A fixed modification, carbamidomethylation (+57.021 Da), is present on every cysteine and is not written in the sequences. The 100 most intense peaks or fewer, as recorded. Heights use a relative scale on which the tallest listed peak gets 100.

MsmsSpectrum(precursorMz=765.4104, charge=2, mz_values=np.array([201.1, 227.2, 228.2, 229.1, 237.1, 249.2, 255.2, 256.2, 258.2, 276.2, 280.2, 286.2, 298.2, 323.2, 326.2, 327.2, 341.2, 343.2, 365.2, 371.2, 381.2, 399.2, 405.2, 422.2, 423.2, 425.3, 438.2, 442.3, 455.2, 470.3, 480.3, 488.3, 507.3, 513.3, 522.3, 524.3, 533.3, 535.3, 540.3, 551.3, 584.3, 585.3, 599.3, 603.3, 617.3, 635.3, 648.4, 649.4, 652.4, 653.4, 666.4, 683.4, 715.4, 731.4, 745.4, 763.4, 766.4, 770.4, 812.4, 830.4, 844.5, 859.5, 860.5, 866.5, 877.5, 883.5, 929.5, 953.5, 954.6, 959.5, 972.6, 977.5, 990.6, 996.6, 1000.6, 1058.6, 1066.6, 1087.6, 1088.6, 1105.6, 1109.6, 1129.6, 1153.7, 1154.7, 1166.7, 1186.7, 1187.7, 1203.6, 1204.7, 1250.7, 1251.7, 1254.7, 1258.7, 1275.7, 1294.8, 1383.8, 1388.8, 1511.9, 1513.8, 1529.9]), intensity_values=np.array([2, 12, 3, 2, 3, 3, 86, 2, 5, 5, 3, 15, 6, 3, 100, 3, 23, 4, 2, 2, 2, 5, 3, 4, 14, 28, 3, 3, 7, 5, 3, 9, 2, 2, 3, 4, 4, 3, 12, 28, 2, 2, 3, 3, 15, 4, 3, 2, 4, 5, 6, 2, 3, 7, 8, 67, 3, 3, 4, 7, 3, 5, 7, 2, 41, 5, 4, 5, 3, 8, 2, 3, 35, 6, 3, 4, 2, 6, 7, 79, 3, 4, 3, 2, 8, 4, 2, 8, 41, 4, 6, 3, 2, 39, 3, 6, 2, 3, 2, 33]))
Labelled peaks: 276.2 (y_2 +EK), 423.2 (y_3 +F), 551.3 (y_4 +K), 666.4 (y_5 +D), 877.5 (y_7 +NP), 990.6 (y_8 +I), 1105.6 (y_9 +D), 1204.7 (y_10 +V), 1275.7 (y_11 +A), 1388.8 (y_12 +I), 255.2 (b_2 +(+27.99)-II), 326.2 (b_3 +A), 425.3 (b_4 +V), 540.3 (b_5 +D), 653.4 (b_6 +I), 1254.7 (b_11), 1383.8 (b_12 +E), 258.2 (y_2-H2O), 405.2 (y_3-H2O), 533.3 (y_4-H2O), 648.4 (y_5-H2O), 745.4 (y_6-H2O), 859.5 (y_7-H2O), 860.5 (y_7-NH3), 972.6 (y_8-H2O), 1087.6 (y_9-H2O), 1088.6 (y_9-NH3), 1186.7 (y_10-H2O), 1258.7 (y_11-NH3), 237.1 (b_2-H2O), 522.3 (b_5-H2O), 635.3 (b_6-H2O), 227.2 (a_2), 298.2 (a_3)
Possible peptides:
1. (+27.99)-IIAVDINPDKFEK, 0.90
PTMs: formylation on the N-terminus; Calculated monoisotopic mass: 1528.8137 Da; Precursor mass error: -4.9 ppm; Bond coverage: 11 of 12; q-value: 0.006; Measured neutral mass: 1528.806 Da; Stretches of unproven order: N7-P8

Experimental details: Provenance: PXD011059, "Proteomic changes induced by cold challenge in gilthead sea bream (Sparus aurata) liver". Organism: Sparus aurata. The sample: material: liver (pool of three fish); time: t2 (end of 4-week cold maintenance at 11 °C); medium: experimental feed formulation; setting: recirculating aquaculture system tanks; extract: urea/thiourea/CHAPS protein extract, filter-aided tryptic digest. The sample was digested using trypsin. Which instrument? Q-Tof Ultima. Fragment masses are of low resolution, good to about 0.5 m/z.